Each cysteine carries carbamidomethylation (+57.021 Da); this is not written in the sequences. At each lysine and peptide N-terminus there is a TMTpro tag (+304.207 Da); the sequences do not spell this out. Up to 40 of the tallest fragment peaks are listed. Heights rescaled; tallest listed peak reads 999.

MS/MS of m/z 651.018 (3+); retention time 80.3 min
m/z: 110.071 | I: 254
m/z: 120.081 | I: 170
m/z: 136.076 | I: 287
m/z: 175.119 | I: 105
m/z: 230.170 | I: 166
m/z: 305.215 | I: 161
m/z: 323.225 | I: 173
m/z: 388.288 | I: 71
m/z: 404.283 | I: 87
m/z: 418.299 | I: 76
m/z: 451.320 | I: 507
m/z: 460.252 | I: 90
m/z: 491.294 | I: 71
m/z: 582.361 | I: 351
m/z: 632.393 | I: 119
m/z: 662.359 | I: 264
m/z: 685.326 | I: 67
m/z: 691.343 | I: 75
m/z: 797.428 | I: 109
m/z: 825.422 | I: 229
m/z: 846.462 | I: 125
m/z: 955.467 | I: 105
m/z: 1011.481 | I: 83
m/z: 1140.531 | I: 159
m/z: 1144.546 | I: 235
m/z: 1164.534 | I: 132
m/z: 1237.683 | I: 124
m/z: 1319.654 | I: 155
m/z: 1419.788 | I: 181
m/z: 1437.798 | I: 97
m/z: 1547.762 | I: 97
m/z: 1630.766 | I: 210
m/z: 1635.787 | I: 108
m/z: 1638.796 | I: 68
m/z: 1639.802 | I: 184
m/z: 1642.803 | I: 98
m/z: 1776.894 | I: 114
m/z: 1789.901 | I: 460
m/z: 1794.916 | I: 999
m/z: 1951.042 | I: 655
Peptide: none found
Measured neutral mass: 1950.032 Da

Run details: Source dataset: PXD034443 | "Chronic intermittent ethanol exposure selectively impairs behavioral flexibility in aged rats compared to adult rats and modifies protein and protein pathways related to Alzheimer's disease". Sample from Rattus norvegicus. The sample: material: hippocampus; time: young adult (8 weeks old at start); tmt mix: ethanol gavage and water gavage rats; fraction: 4. The protease used was trypsin. Data were collected on Q Exactive HF.